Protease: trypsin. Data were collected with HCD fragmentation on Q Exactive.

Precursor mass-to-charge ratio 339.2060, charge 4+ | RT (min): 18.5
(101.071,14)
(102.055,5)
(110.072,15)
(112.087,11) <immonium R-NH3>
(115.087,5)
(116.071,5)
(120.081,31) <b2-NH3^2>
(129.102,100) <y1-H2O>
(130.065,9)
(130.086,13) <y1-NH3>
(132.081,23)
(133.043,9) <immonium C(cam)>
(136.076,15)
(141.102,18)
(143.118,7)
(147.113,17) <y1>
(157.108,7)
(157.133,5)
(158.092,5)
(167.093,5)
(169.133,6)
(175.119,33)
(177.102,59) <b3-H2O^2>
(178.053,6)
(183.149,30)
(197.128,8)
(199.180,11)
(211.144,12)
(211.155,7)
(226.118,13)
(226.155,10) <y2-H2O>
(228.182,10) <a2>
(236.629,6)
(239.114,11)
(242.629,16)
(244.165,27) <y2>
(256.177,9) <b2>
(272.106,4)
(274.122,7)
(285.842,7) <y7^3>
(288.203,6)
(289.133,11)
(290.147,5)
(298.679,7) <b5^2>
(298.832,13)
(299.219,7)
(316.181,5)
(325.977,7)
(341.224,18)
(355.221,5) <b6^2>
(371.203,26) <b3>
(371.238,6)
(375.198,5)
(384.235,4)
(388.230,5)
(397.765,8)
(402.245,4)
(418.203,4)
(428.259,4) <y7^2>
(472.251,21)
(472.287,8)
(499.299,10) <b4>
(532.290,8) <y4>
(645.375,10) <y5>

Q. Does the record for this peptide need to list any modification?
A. Yes. The peptide carries the following: carbamidomethylation on C8.

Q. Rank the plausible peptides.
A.
#1 RVDKPILC[+57.0215]KPK (99%)

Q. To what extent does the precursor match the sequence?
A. By calculation the m/z is 339.2063, which means an error of -1.0 ppm.

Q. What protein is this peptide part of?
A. VWFA domain-containing protein (BOX15_Mlig029998g5, A0A267EFJ6), residues 184 to 194.

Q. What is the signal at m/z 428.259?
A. You are looking at y7^2 at m/z 428.259, which corresponds to the last 7 residues (PILCKPK), charge 2+.